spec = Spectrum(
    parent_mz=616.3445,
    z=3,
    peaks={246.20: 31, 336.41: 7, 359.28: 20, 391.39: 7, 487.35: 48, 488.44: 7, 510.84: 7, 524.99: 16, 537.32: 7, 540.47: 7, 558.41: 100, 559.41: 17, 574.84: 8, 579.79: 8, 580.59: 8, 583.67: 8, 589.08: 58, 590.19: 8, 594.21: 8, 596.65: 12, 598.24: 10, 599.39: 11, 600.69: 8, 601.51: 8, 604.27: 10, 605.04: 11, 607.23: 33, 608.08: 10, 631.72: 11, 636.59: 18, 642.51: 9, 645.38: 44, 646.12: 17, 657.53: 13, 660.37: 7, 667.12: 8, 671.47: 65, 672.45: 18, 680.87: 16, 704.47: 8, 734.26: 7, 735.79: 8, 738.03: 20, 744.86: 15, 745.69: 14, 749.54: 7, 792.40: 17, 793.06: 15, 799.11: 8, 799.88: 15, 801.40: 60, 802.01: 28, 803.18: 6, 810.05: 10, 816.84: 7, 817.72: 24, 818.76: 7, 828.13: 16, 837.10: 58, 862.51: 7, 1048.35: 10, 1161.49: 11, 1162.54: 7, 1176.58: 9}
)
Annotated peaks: 246.20 (y2 +AR), 359.28 (y3 +L), 487.35 (y4 +Q), 558.41 (y5 +A), 671.47 (y6 +I), 336.41 (y6(2+)), 594.21 (y10(2+)), 660.37 (b6), 862.51 (b8 +SD), 524.99 (b9(2+) +W), 1176.58 (b10 +Q), 589.08 (b10(2+)), 645.38 (b11(2+) +I), 680.87 (b12(2+) +A), 744.86 (b13(2+) +Q), 801.40 (b14(2+) +L), 837.10 (b15(2+) +A), 540.47 (y5-H2O), 579.79 (b10-H2O(2+)), 636.59 (b11-H2O(2+)), 828.13 (b15-H2O(2+)), 488.44 (y4 isotope), 559.41 (y5 isotope), 672.45 (y6 isotope)
Top hit: KIFASLSDWQIAQLAR
Confidence in the match: near certain
Modified residues: none | Formula: C85H135N23O23 | Calculated monoisotopic mass: 1846.0101 Da | Share of listed intensity explained: 59% | Backbone bonds with an ion: 9 of 15 | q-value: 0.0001 | Neutral mass: 1846.012 Da | Residues the ladder does not order: K1-L6, S7-D8

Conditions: Organisms in this study: Bathymodiolus thermophilus and Bathymodiolus azoricus. Experimental condition: material: gill tissue. Digestion of the proteins employed trypsin. Low-resolution MS/MS; allow 0.5 m/z on fragment masses.